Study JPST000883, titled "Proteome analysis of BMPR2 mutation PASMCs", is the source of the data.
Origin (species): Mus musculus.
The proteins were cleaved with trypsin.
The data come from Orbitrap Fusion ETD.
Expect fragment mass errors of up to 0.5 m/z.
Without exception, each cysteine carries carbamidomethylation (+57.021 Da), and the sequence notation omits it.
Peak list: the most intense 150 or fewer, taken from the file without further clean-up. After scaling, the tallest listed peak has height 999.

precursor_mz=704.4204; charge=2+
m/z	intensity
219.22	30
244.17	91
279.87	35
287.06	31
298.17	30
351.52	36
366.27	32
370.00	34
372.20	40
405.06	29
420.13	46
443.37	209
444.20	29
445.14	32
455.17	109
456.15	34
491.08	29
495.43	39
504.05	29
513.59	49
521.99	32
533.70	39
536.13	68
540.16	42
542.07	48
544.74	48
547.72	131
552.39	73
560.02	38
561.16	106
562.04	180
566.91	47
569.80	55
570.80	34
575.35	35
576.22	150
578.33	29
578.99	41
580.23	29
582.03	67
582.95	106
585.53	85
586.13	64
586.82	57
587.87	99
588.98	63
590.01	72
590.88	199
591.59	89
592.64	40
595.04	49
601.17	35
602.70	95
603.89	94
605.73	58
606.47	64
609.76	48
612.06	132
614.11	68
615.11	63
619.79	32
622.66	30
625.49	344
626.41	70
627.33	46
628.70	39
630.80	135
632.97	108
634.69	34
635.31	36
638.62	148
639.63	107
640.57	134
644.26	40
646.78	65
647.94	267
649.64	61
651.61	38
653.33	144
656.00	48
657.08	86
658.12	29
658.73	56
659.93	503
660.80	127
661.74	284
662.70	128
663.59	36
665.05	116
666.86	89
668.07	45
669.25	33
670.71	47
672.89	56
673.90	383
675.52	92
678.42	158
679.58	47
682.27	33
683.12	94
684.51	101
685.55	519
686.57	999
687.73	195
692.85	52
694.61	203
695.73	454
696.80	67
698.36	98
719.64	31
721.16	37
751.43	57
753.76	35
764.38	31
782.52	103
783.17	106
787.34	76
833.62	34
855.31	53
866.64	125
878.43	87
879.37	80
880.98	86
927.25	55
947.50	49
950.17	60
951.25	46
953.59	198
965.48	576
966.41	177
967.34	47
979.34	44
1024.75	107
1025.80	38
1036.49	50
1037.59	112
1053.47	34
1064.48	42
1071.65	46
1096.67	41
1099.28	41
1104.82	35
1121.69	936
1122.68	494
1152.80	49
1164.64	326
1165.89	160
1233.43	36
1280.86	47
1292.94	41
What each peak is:
m/z 1121.69: y11
m/z 965.48: b10
m/z 1122.68: y11 isotope
m/z 695.73: precursor-H2O++
m/z 625.49: y12++
m/z 1164.64: b12
m/z 443.37: y4
m/z 953.59: y9
m/z 966.41: b10 isotope
m/z 455.17: b5
m/z 1024.75: y10
m/z 582.95: b12++
m/z 244.17: y2
m/z 751.43: b8
m/z 1036.49: b11
m/z 947.50: b10-H2O
m/z 372.20: y3
m/z 1025.80: y10 isotope
m/z 456.15: b5 isotope
m/z 366.27: b4-H2O
m/z 444.20: y4 isotope
Best hit: SAKPAPAKVDAKPK
Posterior probability: 99%
Formula: C63H110N18O18
Theoretical neutral mass: 1406.8245 Da
Precursor mass error: +1.2 ppm
Matched intensity: 28%
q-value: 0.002
Neutral mass: 1406.826 Da
Order not shown by the fragments: S1-A2, P6-K8, V9-D10, P13-K14